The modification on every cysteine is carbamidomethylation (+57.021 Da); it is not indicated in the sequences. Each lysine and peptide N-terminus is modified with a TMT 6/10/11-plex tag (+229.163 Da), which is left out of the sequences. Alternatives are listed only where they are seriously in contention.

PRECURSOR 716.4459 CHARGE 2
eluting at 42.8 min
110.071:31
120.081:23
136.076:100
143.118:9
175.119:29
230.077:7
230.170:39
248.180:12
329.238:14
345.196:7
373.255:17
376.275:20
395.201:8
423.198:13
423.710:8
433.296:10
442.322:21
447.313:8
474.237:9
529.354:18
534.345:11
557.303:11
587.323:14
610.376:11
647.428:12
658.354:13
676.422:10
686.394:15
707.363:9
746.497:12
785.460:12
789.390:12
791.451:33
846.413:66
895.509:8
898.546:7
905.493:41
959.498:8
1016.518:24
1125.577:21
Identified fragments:
  230.17 intact tag
  345.20 b1
  376.28 y1
  433.30 y2
  474.24 b2
  534.35 y3
  587.32 b3
  647.43 y4
  686.39 b4
  746.50 y5
  785.46 b5
  898.55 b6
Rank 1: DELVVLTGK
How sure: confident, 99%
Modified residues: only the fixed ones | Calculated monoisotopic mass: 1430.8750 Da | Precursor mass error: +1.6 ppm | Bonds covered: 8 of 8 | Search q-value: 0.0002 | Observed mass: 1430.877 Da

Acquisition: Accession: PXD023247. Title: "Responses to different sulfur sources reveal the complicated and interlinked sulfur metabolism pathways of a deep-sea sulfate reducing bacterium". Derived from Oceanidesulfovibrio marinus. The peptides result from digestion with trypsin. The fragmentation method was HCD, and the measurements were made on Q Exactive Plus.